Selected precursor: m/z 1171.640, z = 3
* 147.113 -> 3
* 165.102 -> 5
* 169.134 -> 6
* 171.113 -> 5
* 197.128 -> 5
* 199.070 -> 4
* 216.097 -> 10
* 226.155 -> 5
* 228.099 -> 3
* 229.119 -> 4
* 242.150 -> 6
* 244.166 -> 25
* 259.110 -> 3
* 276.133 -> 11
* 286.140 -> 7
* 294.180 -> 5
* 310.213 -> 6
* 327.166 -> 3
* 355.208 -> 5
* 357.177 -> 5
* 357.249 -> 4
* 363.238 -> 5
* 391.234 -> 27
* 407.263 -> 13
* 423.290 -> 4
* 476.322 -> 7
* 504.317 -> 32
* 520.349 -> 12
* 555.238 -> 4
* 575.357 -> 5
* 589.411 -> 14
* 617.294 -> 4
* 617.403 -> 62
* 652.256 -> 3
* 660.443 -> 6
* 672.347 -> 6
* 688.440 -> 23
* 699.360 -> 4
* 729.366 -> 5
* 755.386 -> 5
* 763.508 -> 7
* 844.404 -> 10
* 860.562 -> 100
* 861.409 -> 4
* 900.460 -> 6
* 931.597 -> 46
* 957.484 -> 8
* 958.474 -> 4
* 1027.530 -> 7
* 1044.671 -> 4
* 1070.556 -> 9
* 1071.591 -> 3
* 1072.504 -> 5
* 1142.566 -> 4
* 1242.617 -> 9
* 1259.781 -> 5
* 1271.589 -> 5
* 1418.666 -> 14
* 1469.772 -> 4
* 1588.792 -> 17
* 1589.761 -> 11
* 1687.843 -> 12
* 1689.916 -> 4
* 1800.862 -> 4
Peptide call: AVDLSKDDLLGDILQDLNTDVSQIAPPPVLIPK
Posterior probability: 90%
Modifications: none
Calculated mass: 3511.9025 Da
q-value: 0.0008
Observed mass: 3511.898 Da
Order taken from the database: A1-V2, L4-D7, G11-D12, I13-V21, S22-Q23, P27-L30
Ions assigned: 147.113 [y1 +K] | 244.166 [y2 +P] | 357.249 [y3 +I] | 763.508 [y7] | 860.562 [y8 +P] | 931.597 [y9 +A] | 1044.671 [y10 +I] | 1259.781 [y12 +SQ] | 171.113 [b2 +AV] | 286.140 [b3 +D] | 729.366 [b7] | 844.404 [b8 +D] | 957.484 [b9 +L] | 1070.556 [b10 +L] | 1242.617 [b12 +GD] | 226.155 [y2-H2O] | 294.180 [int. PPV] | 310.213 [int. PVL] | 357.177 [int. LQD] | 391.234 [int. PPPV] | 407.263 [int. PPVL] | 504.317 [int. PPPVL] | 520.349 [int. PPVLI] | 617.403 [int. PPPVLI]

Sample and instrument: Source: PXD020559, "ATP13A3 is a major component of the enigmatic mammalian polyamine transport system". The sample material stems from Cricetulus griseus. Sample details: strain: CHO cells; material: cells; extract: membrane fraction. Peptides were produced with trypsin as the protease. Instrument | Q Exactive HF. Charge deconvolution was applied to those fragments whose charge was readable.